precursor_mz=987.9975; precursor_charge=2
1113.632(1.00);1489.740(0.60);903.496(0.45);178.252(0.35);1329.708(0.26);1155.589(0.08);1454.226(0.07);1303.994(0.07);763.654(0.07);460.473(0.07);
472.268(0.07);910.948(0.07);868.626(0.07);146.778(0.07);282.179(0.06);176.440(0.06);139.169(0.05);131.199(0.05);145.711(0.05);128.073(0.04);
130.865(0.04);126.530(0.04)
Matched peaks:
y2+ +PR[+10.0083] 282.179
y7+ 903.496
y9+ +PL 1113.632
y11+ +SE 1329.708
y12+ +C[+57.0215] 1489.740
Ranked matches: {"LTDGVC[+57.0215]SEPLPFTYLPR[+10.0083]": "probable"}
Chemical formula: C83[13C]6H137N17[15N]4O27S
Monoisotopic mass: 1973.9796 Da
Precursor error: +0.4 ppm
Share of listed intensity explained: 65%
Bonds covered: 5 of 16
Observed mass: 1973.980 Da

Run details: Source organism: Homo sapiens. Digestion of the proteins employed trypsin. Instrument = Orbitrap Fusion Lumos. Multiply charged fragments may be listed at their singly charged m/z, since the data were charge-deconvoluted.